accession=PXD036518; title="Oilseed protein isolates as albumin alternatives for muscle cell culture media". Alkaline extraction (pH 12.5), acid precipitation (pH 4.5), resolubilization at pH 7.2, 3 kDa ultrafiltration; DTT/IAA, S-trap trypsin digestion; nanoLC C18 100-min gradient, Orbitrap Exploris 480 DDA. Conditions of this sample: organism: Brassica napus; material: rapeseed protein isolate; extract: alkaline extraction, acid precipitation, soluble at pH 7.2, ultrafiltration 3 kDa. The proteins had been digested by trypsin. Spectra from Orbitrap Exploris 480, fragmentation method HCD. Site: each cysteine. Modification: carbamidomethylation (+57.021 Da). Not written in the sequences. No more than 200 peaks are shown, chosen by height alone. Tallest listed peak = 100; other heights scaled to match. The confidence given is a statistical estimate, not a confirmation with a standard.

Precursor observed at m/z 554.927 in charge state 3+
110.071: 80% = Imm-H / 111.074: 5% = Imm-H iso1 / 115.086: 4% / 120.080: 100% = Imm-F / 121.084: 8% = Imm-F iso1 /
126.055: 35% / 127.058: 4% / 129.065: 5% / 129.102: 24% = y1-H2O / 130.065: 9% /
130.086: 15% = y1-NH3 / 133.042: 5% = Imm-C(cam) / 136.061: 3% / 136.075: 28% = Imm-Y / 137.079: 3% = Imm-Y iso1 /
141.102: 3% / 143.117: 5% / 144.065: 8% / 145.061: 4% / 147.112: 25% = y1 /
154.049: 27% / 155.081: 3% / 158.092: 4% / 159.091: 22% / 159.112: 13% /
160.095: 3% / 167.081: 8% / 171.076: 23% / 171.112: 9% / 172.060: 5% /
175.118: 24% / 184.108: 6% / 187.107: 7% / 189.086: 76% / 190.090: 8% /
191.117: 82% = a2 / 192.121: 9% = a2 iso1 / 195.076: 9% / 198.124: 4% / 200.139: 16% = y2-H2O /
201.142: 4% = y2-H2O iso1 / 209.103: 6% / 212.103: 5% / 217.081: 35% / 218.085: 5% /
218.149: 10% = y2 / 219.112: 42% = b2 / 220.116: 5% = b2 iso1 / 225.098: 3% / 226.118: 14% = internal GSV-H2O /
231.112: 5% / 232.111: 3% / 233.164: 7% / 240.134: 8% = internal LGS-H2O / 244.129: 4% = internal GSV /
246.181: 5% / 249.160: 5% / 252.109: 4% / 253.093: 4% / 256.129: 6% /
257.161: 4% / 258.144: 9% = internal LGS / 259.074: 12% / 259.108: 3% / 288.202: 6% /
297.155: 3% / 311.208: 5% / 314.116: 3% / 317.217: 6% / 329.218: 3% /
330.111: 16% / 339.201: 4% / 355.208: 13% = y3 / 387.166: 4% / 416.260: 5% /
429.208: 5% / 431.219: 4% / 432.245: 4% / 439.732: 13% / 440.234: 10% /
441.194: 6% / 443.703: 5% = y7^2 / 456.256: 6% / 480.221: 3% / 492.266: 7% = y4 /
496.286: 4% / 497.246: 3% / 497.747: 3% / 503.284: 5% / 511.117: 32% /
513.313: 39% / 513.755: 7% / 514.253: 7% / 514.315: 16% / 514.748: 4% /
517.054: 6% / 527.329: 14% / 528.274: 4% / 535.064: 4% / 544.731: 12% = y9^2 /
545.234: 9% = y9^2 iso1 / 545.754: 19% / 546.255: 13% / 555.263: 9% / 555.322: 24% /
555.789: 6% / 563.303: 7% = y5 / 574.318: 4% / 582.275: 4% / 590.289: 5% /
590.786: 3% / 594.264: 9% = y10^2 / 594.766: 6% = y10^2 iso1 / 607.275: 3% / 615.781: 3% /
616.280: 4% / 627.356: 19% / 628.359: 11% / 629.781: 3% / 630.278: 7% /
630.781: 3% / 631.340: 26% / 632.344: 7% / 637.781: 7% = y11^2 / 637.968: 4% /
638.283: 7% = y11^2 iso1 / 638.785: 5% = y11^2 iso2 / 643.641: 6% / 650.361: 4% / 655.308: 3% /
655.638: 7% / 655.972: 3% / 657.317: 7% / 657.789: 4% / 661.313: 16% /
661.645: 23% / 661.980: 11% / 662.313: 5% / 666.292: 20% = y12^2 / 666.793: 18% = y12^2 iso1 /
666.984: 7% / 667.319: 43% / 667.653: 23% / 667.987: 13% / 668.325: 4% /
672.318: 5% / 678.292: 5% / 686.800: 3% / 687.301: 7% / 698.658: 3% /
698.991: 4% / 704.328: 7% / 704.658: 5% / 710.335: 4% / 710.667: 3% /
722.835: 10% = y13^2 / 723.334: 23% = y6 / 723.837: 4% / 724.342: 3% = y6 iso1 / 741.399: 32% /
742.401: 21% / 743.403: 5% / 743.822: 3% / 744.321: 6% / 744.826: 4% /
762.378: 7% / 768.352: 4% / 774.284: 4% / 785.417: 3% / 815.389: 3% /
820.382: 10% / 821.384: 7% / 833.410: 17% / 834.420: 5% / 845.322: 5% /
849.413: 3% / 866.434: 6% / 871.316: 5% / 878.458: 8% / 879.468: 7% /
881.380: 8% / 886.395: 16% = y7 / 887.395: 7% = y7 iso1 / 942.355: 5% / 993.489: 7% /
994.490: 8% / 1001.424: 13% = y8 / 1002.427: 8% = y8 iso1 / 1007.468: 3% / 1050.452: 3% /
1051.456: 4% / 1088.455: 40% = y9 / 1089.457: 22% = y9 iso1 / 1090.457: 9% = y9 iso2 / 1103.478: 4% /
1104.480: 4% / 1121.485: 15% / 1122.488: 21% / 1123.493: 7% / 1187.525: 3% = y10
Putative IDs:
- AFLGSVSDYCAHHAK (prob. 0.99)
Mods: only the fixed ones | Monoisotopic mass: 1661.7620 Da | Precursor neutral mass: 1661.759 Da | Order taken from the database: A1-F2